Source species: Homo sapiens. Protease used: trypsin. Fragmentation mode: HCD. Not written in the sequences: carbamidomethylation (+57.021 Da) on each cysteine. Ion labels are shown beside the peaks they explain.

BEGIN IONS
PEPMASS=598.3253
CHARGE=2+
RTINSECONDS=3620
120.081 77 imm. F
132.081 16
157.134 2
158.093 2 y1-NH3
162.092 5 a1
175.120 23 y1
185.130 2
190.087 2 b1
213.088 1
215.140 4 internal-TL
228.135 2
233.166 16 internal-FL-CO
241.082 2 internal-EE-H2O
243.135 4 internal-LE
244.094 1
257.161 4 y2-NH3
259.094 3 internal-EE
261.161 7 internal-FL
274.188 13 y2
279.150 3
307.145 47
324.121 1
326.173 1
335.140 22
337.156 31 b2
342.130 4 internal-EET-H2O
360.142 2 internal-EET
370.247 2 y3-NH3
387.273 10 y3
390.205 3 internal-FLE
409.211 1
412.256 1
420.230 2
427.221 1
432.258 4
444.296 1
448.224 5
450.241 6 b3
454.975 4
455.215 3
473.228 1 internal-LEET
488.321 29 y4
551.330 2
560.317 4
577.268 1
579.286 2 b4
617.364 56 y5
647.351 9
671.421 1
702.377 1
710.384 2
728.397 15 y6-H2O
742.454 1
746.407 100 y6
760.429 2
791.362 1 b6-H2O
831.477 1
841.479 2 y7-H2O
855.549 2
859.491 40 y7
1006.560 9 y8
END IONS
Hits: {"(+42.01)-FFLEETLVR": "99%"}
Molecular formula: C57H86N12O16
Monoisotopic mass: 1194.6285 Da
Precursor mass error: +6.3 ppm
Matched intensity: 76%
Bond coverage: 8 of 8
Species: Homo sapiens
Precursor neutral mass: 1194.636 Da